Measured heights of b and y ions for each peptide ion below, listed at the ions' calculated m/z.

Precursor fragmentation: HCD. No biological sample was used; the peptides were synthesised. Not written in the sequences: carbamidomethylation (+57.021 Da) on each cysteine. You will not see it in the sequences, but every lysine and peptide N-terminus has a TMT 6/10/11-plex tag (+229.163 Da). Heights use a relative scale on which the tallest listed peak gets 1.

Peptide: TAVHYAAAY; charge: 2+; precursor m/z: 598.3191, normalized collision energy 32
182.081	0.04 y1
253.118	0.03 y2
319.695	1.00 b4^2+
401.226	0.61 b5^2+
402.255	0.08 b2
436.745	0.76 b6^2+
472.264	0.36 b7^2+
501.323	0.58 b3
507.782	0.05 b8^2+
638.382	0.39 b4
801.446	0.03 b5
872.483	0.03 b6
943.520	0.01 b7

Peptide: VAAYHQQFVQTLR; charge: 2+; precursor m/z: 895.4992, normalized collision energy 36
175.119	0.71 y1
288.203	0.11 y2
329.239	0.93 b1
389.251	0.14 y3
400.276	1.00 b2
450.250	0.47 b6^2+
471.313	0.96 b3
514.280	0.56 b7^2+
517.309	0.11 y4
578.815	0.09 y9^2+
587.814	0.50 b8^2+
616.378	0.14 y5
634.376	0.71 b4
637.348	0.23 b9^2+
701.377	0.19 b10^2+
731.383	0.11 y12^2+
763.446	0.18 y6
771.435	0.40 b5
891.505	0.30 y7
899.494	0.28 b6
1019.563	0.41 y8
1027.552	0.16 b7
1156.622	0.43 y9
1319.686	0.23 y10
1390.723	0.21 y11
1461.760	0.30 y12

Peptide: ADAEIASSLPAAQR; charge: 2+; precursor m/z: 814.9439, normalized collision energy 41
175.119	0.47 y1
301.207	0.22 b1
303.178	0.07 y2
374.215	0.08 y3
415.230	0.03 y8^2+
416.234	0.80 b2
445.252	0.03 y4
487.271	0.26 b3
542.305	0.30 y5
616.314	1.00 b4
655.389	0.08 y6
729.398	0.41 b5
742.421	0.07 y7
800.435	0.25 b6
829.453	0.10 y8
887.467	0.16 b7
900.490	0.16 y9
974.499	0.13 b8
1013.574	0.15 y10
1087.583	0.04 b9
1142.616	0.05 y11
1213.654	0.26 y12
1328.680	0.06 y13

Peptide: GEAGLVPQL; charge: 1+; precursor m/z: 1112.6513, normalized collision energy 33
260.160	0.01 y2
287.192	0.02 b1
357.213	0.10 y3
416.234	0.08 b2
456.282	0.02 y4
487.271	0.07 b3
544.293	0.24 b4
657.377	1.00 b5
756.445	0.86 b6
981.557	0.03 b8

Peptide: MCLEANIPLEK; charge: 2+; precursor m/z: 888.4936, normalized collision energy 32
361.211	0.15 b1
376.276	0.31 y1
505.318	0.13 y2
521.241	0.16 b2
618.402	0.02 y3
634.325	0.12 b3
715.455	1.00 y4
763.368	0.27 b4
828.539	0.11 y5
834.405	0.17 b5
942.582	0.11 y6
948.448	0.56 b6
1013.619	0.17 y7
1061.532	0.51 b7
1142.662	0.09 y8
1158.585	0.01 b8
1255.746	0.05 y9
1271.669	0.04 b9
1400.712	0.08 b10
1415.777	0.08 y10

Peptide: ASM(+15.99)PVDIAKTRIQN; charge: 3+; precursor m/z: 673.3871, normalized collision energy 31
133.061	0.03 y1
261.119	0.02 y2
301.207	0.08 b1
374.203	0.02 y3
388.239	0.05 b2
494.809	0.02 y6^2+
530.327	0.06 y7^2+
535.275	0.13 b3
586.869	1.00 y8^2+
631.352	0.03 y5
644.383	0.03 y9^2+
694.405	0.05 b9^2+
742.443	0.08 y11^2+
846.423	0.11 b6
859.477	0.02 y13^2+